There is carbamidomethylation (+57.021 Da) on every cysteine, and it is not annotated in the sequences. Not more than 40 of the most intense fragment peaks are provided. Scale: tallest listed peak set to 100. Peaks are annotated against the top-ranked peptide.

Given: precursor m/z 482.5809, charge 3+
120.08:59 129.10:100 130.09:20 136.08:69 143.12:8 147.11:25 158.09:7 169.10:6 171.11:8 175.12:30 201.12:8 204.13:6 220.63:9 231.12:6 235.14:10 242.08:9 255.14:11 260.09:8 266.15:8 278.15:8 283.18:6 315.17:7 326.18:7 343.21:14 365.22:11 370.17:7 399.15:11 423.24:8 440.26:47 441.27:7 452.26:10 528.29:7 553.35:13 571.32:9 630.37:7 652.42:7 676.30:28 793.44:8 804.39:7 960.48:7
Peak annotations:
129.10  y1-18
130.09  y1-17
143.12  a2
147.11  y1
171.11  b2
278.15  y2
528.29  y10-18(2+)
676.30  y6
804.39  y7
960.48  y9
Possible identities:
  LGSDLGVKPGDEMK	90%
Chemical formula: C61H104N16O22S
Theoretical neutral mass: 1444.7232 Da
Explained intensity: 34%
Backbone bonds with an ion: 6 of 13
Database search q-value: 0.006
Precursor neutral mass: 1444.721 Da

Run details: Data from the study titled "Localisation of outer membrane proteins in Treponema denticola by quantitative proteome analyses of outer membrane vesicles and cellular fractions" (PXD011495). The origin of the sample is Treponema denticola ATCC 35405. The digesting enzyme was trypsin. The measurements were made on Q Exactive.